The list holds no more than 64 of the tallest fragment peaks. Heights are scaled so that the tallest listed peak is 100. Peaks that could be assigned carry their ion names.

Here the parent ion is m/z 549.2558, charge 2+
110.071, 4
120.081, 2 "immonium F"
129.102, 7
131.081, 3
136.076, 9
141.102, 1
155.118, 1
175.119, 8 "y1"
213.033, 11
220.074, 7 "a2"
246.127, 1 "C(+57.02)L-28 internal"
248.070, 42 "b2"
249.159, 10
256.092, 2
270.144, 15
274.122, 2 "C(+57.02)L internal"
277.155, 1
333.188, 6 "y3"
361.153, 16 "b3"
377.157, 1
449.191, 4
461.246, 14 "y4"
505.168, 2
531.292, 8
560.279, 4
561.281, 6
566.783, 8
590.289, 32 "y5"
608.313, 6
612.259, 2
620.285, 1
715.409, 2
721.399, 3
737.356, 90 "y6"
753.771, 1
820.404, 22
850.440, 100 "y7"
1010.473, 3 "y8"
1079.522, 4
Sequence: SC(+57.02)LFEQGTR
Match probability: 99%
Mass error: -0.1 ppm
Matched intensity: 70%
Backbone bonds with an ion: 7 of 8
Protein match: Leucine zipper protein 1 (LUZP1, Q86V48)
Position in protein: 968-976
Measured neutral mass: 1096.497 Da

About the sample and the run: Species: Homo sapiens. Peptides were produced with trypsin as the protease. Measured on Orbitrap Fusion Lumos. These are deconvoluted peaks, so an ion of higher charge, the precursor included, can appear at its 1+ m/z.